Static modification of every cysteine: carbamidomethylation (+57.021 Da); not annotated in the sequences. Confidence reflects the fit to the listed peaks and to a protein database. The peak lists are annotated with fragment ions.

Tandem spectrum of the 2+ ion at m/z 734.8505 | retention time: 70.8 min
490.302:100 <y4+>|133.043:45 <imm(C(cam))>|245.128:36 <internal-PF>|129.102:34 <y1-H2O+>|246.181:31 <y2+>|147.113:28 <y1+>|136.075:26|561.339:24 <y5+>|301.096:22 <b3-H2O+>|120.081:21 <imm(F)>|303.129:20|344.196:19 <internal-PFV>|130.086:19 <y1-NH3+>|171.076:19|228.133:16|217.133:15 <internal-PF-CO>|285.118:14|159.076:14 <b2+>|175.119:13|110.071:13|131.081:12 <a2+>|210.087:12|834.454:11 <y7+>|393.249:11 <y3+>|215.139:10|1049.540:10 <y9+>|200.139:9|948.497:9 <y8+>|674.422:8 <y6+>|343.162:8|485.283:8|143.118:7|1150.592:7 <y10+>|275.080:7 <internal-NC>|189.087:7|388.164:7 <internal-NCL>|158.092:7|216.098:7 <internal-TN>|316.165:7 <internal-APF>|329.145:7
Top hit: ASCTTNCLAPFVK [0.99]
PTMs: only the fixed ones | Elemental formula: C62H101N17O20S2 | Error: +1.0 ppm | Share of listed intensity explained: 72% | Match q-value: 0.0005 | Precursor neutral mass: 1467.686 Da

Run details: Source species: Arabidopsis thaliana. Recorded for this sample: genotype: FER-GFP transgenic; treatment: FER-GFP pull-down. Proteins were cut into peptides with trypsin. Fragmentation was carried out by HCD, with Q Exactive Plus as the instrument.